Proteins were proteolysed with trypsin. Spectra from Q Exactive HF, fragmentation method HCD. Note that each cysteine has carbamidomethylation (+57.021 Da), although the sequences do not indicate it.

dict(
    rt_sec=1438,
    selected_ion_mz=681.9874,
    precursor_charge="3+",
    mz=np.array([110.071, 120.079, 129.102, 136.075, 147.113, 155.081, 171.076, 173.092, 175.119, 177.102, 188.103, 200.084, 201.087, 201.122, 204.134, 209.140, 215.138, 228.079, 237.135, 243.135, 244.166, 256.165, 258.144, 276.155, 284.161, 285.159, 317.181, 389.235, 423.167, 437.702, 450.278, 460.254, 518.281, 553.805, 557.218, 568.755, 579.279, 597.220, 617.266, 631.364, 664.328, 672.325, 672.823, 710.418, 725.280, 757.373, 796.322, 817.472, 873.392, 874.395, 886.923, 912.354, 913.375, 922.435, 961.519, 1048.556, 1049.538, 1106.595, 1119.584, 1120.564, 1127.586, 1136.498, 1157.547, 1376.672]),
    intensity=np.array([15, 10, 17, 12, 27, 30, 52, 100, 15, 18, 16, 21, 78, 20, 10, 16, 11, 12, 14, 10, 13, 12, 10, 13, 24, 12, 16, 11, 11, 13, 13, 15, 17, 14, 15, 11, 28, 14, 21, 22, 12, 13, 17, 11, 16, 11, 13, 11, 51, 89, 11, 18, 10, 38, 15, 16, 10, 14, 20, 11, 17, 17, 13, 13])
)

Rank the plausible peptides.
AEAGDSHEQASGSSVLELEK (99%)

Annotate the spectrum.
| m/z | ion |
|---|---|
| 147.113 | y1 |
| 276.155 | y2 |
| 389.235 | y3 |
| 518.281 | y4 |
| 631.364 | y5 |
| 817.472 | y7 |
| 961.519 | y9 |
| 1048.556 | y10 |
| 1119.584 | y11 |
| 1376.672 | y13 |
| 757.373 | y14 2+ |
| 886.923 | y17 2+ |
| 922.435 | y18 2+ |
| 201.087 | b2 |
| 129.102 | y1-H2O |
| 258.144 | y2-H2O |
| 173.092 | a2 |
| 110.071 | Imm-H |

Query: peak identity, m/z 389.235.
The peak at m/z 389.235 belongs to y3, i.e. the last 3 residues (LEK), charge 1+.